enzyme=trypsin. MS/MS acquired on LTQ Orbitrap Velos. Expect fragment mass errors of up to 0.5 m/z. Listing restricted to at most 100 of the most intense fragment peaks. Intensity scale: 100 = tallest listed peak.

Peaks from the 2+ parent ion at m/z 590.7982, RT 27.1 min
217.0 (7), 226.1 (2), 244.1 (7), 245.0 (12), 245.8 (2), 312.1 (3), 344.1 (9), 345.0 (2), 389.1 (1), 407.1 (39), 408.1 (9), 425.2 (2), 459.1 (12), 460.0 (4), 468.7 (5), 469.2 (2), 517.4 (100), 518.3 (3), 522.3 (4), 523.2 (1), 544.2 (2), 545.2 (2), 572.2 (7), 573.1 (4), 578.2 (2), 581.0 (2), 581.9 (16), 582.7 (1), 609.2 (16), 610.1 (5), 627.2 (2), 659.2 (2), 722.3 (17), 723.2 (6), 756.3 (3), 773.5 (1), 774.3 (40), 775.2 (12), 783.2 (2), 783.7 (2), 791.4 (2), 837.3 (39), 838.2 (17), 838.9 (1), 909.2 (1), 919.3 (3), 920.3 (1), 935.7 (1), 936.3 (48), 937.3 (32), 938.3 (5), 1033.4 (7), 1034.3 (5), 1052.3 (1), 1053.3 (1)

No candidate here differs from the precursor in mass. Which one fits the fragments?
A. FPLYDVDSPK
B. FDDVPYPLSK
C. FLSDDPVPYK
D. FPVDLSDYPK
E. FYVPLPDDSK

D; FPVDLSDYPK. Number of matched b and y ions: 9 for A, 4 for B, 7 for C, 16 for D and 3 for E.

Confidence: very strong
Marked peaks:
y2	244.1
y3	407.1
y4	522.3
y5	609.2
y6	722.3
y7	837.3
y8	936.3
y8^2	468.7
y9	1033.4
y9^2	517.4
b2	245.0
b3	344.1
b4	459.1
b5	572.2
b7	774.3
b7-H2O	756.3
a2	217.0
a5	544.2
precursor-H2O^2	581.9
y3 iso1	408.1
b4 iso1	460.0
y4 iso1	523.2
b5 iso1	573.1
y5 iso1	610.1
y6 iso1	723.2
b7 iso1	775.2
y7 iso1	838.2